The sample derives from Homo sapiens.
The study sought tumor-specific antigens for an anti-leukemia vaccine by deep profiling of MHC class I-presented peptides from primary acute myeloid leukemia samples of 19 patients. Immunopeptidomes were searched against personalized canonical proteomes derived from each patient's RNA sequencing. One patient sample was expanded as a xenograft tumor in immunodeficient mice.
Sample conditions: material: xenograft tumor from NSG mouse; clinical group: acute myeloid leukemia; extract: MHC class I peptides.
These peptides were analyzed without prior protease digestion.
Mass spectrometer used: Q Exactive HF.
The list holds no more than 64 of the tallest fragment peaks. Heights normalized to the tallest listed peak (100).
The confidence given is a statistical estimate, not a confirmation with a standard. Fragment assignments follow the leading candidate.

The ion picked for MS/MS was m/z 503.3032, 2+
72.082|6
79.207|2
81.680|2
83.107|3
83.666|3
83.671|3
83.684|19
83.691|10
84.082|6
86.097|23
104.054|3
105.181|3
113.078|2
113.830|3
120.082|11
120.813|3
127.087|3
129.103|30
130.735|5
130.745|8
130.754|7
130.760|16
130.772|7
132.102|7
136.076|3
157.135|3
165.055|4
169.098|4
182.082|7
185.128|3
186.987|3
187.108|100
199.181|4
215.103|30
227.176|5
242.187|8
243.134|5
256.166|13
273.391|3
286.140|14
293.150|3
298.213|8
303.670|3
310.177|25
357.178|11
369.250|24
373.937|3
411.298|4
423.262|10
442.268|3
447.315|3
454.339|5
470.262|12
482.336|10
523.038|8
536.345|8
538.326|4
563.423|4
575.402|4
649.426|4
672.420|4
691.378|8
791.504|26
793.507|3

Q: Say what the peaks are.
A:
182.082 → y1
310.177 → y2
423.262 → y3
536.345 → y4
649.426 → y5
791.504 → y7
215.103 → b2
286.140 → b3
357.178 → b4
470.262 → b5
293.150 → y2-NH3
187.108 → a2
442.268 → a5
157.135 → internal-AL-CO
185.128 → internal-AL
199.181 → internal-LL-CO
227.176 → internal-LL
242.187 → internal-IK
256.166 → internal-AAL
298.213 → internal-ALL
369.250 → internal-AALL
411.298 → internal-ALLI
72.082 → Imm-V
84.082 → Imm-K-NH3
86.097 → Imm-L/I
136.076 → Imm-Y

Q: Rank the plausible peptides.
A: DVAALLIKY, probability 99%

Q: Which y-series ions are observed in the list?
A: y1, y2, y3, y4, y5 and y7.